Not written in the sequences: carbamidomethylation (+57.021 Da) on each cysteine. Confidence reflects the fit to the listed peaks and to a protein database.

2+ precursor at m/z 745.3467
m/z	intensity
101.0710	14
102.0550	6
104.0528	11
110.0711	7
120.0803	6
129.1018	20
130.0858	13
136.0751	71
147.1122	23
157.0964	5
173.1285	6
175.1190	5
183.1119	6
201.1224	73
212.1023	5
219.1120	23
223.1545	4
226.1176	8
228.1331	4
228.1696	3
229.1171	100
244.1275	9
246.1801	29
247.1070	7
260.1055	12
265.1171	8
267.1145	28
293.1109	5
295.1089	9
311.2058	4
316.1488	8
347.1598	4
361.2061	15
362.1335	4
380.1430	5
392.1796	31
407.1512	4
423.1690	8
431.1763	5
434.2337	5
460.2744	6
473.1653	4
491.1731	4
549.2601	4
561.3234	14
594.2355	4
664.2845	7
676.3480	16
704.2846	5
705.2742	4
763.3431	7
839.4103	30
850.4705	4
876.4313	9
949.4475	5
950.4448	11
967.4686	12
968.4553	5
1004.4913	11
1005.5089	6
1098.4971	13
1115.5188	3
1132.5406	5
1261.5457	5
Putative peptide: VEYMQYDTVDVK (99%)
PTMs: none; Calculated monoisotopic mass: 1488.6806 Da; Precursor mass error: -1.2 ppm; Neutral mass: 1488.679 Da
Marked peaks:
imm Q 101.0710
imm E 102.0550
imm M 104.0528
y1-H2O 129.1018
y1-NH3 130.0858
imm Y 136.0751
y1 147.1122
a2 201.1224
y2-H2O 228.1696
b2 229.1171
y2 246.1801
int. MQ 260.1055
int. EY-CO 265.1171
int. YM-CO 267.1145
int. EY 293.1109
int. YM 295.1089
int. DTV 316.1488
y3 361.2061
int. YDT-H2O 362.1335
int. YDT 380.1430
b3 392.1796
int. QYD 407.1512
int. YMQ 423.1690
int. DTVD 431.1763
y4 460.2744
y5 561.3234
y6 676.3480
y7 839.4103
y8-NH3 950.4448
y8 967.4686

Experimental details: The protease here was trypsin. Run on Q Exactive. Where isotope peaks gave a fragment's charge, it was converted to its singly charged m/z.